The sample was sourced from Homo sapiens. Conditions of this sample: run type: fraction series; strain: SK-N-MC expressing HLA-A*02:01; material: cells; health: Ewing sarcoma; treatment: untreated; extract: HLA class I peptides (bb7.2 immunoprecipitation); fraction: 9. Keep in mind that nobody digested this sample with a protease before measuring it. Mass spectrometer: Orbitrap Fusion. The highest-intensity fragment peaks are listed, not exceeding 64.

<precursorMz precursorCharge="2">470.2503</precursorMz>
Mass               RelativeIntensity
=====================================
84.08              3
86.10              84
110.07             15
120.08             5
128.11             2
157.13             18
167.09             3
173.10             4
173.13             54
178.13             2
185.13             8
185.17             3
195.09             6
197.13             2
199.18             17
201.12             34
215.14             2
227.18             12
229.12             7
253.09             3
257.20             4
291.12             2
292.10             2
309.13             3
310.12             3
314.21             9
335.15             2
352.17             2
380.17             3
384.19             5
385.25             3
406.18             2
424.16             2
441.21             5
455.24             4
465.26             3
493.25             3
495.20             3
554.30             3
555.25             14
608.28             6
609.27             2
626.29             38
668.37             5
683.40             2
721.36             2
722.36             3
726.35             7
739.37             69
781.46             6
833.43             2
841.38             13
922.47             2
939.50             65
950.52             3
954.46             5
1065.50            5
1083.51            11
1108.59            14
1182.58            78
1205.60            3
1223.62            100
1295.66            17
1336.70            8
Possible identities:
* SLLANGHDL (confident, 99%)
Mods: none
Calculated monoisotopic mass: 938.4821 Da
Share of listed intensity explained: 59%
From protein: CXXC-type zinc finger protein 5 (CXXC5, Q7LFL8)
Protein positions: 113-121
Organism: Homo sapiens
Precursor neutral mass: 938.486 Da
Order not shown by the fragments: S1-L2, H7-L9
Interpreted peaks:
Imm-L/I 86.10
Imm-H 110.07
internal LA-CO 157.13
internal GH-CO 167.09
a2 173.13
internal LA 185.13
internal GH 195.09
internal LL-CO 199.18
b2 201.12
internal LL 227.18
y2-H2O 229.12
internal HD 253.09
internal NGH 309.13
internal GHD 310.12
b3 314.21
internal ANGH 380.17
y3 384.19
b4 385.25
internal NGHD 424.16
y4 441.21
y5 555.25
y6-H2O 608.28
y6-NH3 609.27
y6 626.29
y7-H2O 721.36
y7 739.37
parent 939.50